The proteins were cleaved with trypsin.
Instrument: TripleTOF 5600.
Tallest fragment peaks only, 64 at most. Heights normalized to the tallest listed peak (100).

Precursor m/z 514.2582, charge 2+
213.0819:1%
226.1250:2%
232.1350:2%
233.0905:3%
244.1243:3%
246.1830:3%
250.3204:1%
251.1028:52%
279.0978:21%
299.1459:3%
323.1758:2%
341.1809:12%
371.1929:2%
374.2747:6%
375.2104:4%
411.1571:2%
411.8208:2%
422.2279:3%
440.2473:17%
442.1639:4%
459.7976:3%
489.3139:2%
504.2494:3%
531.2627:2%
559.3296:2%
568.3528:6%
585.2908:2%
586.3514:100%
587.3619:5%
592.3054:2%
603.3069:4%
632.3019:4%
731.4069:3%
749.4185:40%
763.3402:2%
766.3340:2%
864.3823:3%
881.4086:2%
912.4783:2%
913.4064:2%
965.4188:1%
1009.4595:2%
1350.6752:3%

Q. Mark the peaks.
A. 246.1830 is y2 +VK; 374.2747 is y3 +K; 586.3514 is y5 +PD; 749.4185 is y6 +Y; 375.2104 is y6++; 912.4783 is y7 +Y; 279.0978 is b2 +DY; 442.1639 is b3 +Y; 881.4086 is b7; 568.3528 is y5-H2O; 731.4069 is y6-H2O; 864.3823 is b7-NH3; 251.1028 is a2; 341.1809 is int PDK; 440.2473 is int PDKV

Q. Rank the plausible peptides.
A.
1) DYYPDKVK (very high, 99%)

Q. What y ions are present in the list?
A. y2, y3, y5, y6 and y7.